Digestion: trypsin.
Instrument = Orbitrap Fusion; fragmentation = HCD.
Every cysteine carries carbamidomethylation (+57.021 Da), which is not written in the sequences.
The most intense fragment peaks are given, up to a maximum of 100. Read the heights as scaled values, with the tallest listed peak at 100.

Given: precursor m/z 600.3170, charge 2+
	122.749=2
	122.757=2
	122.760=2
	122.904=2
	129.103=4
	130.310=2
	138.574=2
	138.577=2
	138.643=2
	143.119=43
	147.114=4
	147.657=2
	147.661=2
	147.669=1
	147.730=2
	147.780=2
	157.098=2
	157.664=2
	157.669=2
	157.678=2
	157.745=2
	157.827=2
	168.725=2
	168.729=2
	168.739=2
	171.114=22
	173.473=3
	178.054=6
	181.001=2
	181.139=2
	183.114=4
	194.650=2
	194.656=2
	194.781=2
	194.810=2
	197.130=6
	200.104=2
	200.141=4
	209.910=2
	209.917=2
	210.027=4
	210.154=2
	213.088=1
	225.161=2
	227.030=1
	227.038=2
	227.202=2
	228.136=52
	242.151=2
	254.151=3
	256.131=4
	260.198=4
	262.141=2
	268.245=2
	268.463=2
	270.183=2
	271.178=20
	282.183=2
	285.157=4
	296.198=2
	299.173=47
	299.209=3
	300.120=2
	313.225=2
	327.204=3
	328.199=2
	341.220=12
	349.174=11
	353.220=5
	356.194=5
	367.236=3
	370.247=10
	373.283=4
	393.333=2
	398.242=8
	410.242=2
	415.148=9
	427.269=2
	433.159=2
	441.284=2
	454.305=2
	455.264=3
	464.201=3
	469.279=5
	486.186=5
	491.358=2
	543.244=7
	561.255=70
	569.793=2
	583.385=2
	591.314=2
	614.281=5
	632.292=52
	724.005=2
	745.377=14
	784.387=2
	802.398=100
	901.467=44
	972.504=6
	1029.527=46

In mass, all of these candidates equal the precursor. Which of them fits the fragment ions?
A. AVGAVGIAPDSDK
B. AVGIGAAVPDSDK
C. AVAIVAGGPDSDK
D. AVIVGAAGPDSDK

Selected: A, AVGAVGIAPDSDK. How many b and y ions match? 16 for A, 13 for B, 9 for C and 7 for D.

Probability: 99%
What each peak is: 802.398 (y8), 561.255 (y5), 228.136 (b3), 632.292 (y6), 299.173 (b4), 1029.527 (y11), 901.467 (y9), 143.119 (a2), 171.114 (b2), 271.178 (a4), 745.377 (y7), 341.220 (int(AVGI)), 349.174 (y3), 370.247 (a5), 415.148 (int(PDSD)), 398.242 (b5), 543.244 (y5-H2O), 972.504 (y10), 614.281 (y6-H2O), 200.141 (a3), 147.114 (y1), 285.157 (int(GAVG)), 129.103 (y1-H2O), 327.204 (int(VGAV)), 455.264 (b6), 464.201 (y4), 262.141 (y2), 282.183 (int(IAP)), 242.151 (int(GIA)), 591.314 (precursor-H2O(2+)), 157.098 (int(VG)), 270.183 (int(VGI)), 784.387 (y8-H2O), 300.120 (int(PDS)), 427.269 (a6), 213.088 (int(PD))